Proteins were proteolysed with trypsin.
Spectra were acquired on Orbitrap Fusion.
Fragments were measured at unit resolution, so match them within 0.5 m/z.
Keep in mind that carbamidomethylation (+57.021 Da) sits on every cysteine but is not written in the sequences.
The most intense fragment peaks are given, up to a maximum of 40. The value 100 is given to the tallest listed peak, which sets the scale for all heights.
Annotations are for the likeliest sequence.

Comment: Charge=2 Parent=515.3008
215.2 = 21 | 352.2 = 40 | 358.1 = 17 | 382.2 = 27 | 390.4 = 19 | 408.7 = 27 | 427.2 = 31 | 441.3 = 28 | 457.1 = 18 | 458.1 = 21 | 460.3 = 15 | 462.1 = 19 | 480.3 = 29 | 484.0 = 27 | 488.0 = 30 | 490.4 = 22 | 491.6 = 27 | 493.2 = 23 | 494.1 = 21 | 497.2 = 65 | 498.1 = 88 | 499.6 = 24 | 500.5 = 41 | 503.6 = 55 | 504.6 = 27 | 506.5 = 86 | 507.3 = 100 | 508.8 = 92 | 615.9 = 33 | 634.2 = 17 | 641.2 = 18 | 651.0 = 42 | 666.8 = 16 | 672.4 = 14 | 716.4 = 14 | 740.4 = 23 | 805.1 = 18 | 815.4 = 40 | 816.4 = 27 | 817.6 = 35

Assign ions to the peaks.
- y_7, 815.4
- b_2 +TI, 215.2
- p-H2O^2, 506.5

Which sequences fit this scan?
- TIQAILNEK [0.90]

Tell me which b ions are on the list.
b2.

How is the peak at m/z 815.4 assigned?
m/z: 815.4 | Ion: y_7 | Description: the last 7 residues (QAILNEK), charge 1+